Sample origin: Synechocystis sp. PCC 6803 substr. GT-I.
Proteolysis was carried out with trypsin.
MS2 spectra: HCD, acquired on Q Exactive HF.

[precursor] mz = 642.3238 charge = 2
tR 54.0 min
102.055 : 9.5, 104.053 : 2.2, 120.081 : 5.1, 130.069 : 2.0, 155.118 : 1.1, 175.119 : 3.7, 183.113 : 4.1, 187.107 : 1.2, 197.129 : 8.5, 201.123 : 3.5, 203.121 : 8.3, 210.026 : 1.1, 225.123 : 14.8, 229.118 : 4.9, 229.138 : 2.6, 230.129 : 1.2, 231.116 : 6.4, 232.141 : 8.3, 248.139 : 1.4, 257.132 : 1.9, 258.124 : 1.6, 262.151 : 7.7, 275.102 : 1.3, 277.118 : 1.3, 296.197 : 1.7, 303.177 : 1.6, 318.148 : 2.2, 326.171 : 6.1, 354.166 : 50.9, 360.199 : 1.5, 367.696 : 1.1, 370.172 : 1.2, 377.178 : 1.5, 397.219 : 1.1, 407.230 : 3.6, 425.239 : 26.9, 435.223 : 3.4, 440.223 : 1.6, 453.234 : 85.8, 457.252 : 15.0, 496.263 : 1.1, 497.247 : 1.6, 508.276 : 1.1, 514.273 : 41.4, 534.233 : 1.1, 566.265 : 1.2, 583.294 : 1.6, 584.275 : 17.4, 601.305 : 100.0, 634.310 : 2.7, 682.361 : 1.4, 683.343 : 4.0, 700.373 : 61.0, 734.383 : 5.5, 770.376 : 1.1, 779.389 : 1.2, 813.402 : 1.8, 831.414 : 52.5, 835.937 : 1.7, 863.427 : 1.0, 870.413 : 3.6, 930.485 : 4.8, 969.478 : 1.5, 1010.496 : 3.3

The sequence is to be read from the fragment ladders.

Precursor at m/z 642.3238 and 2+, hence neutral mass 1282.633 Da.

y series, C-terminal residue first, counted from water plus a proton (19.018):
y1 175.119: +156.101 = R
y2 232.141: +57.022 = G
y3 303.177: +71.036 = A
y4 360.199: +57.022 = G
y5 457.252: +97.053 = P
y6 514.273: +57.021 = G
y7 601.305: +87.032 = S
y8 700.373: +99.068 = V
y9 831.414: +131.041 = M
y10 930.485: +99.071 = V
Going from the last y ion to the whole peptide (MH+): 353.16 = an unread stretch

Reading the b ions from the N-terminus, with a proton (1.007) as the start:
b(n) 225.123: +224.116 = an unread stretch
b(n) 354.166: +129.043 = E
b(n) 453.234: +99.068 = V
b(n) 584.275: +131.041 = M
b(n) 683.343: +99.068 = V
b(n) 770.376: +87.033 = S

Sequence with mass gaps: <gap 224.116>EVMVSGPGAGR.

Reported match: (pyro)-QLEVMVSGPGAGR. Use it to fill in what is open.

The gap of 224.116 is (pyro)-QL, calculated 224.116.
Peptide mass: 1282.634 Da (calculated).

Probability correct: 99%
Peak identities: {"y1 +R": 175.119, "y2 +G": 232.141, "y3 +A": 303.177, "y4 +G": 360.199, "y5 +P": 457.252, "y6 +G": 514.273, "y7 +S": 601.305, "y8 +V": 700.373, "y9 +M": 831.414, "y10 +V": 930.485, "b2 +(pyro)-QL": 225.123, "b3 +E": 354.166, "b4 +V": 453.234, "b5 +M": 584.275, "b6 +V": 683.343, "b7 +S": 770.376, "y5-NH3": 440.223, "y6-NH3": 497.247, "y7-H2O": 583.294, "y8-H2O": 682.361, "y9-H2O": 813.402, "b4-H2O": 435.223, "b5-H2O": 566.265, "a2": 197.129, "a3": 326.171, "a4": 425.239, "VS internal": 187.107, "EV-CO internal": 201.123, "VM-CO internal": 203.121, "EV internal": 229.118, "VM internal": 231.116, "MVS internal": 318.148, "imm E": 102.055, "imm M": 104.053}